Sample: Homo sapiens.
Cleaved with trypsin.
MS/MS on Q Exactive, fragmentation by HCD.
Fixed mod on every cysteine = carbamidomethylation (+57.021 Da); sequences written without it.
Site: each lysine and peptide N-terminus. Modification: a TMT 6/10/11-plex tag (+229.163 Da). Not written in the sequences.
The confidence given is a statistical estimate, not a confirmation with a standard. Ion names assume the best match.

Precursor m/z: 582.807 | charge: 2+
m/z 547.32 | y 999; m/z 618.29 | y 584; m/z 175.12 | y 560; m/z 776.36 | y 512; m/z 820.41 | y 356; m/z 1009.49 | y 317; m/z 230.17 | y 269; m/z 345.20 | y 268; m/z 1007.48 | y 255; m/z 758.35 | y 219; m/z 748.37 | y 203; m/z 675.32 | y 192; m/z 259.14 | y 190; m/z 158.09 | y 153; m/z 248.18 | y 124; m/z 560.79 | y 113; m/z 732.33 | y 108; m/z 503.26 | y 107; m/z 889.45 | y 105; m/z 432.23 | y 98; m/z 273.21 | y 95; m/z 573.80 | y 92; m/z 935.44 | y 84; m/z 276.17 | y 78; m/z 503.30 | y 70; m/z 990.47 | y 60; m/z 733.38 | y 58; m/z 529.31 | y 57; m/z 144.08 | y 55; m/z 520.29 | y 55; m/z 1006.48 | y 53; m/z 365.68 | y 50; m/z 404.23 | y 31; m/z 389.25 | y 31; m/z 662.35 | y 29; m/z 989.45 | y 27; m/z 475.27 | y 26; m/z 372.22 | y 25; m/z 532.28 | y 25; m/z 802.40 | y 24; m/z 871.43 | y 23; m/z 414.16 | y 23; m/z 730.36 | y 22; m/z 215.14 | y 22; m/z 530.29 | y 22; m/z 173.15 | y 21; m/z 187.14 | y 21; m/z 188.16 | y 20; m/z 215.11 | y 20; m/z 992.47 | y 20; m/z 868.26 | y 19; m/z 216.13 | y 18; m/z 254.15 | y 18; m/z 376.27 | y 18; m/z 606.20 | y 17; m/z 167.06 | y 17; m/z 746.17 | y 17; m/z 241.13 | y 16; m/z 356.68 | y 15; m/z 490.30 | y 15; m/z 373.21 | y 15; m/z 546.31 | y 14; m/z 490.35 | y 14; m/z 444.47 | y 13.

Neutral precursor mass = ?
M = (m/z − 1.00728) × 2 = 1163.599 Da.

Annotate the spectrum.
175.12 y1 +R | 276.17 y2 +T | 389.25 y3 +I | 490.30 y4 +T | 547.32 y5 +G | 662.35 y6 +D | 733.38 y7 +A | 820.41 y8 +S | 345.20 b1 +D | 432.23 b2 +S | 503.26 b3 +A | 618.29 b4 +D | 675.32 b5 +G | 776.36 b6 +T | 889.45 b7 +I | 158.09 y1-NH3 | 259.14 y2-NH3 | 372.22 y3-NH3 | 529.31 y5-H2O | 530.29 y5-NH3 | 802.40 y8-H2O | 758.35 b6-H2O | 871.43 b7-H2O | 404.23 a2 | 475.27 a3 | 748.37 a6 | 573.80 precursor-H2O++ | 187.14 int TI-CO | 215.14 int TI | 373.21 int GTIT | 230.17 intact tag

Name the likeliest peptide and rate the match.
DSADGTITR
Match confidence: 0.99

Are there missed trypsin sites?
It has none.

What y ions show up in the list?
y1, y2, y3, y4, y5, y6, y7 and y8.

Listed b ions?
b1, b2, b3, b4, b5, b6 and b7.

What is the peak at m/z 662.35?
The peak at m/z 662.35 is the ion y6, which here means the last 6 residues (DGTITR), charge 1+.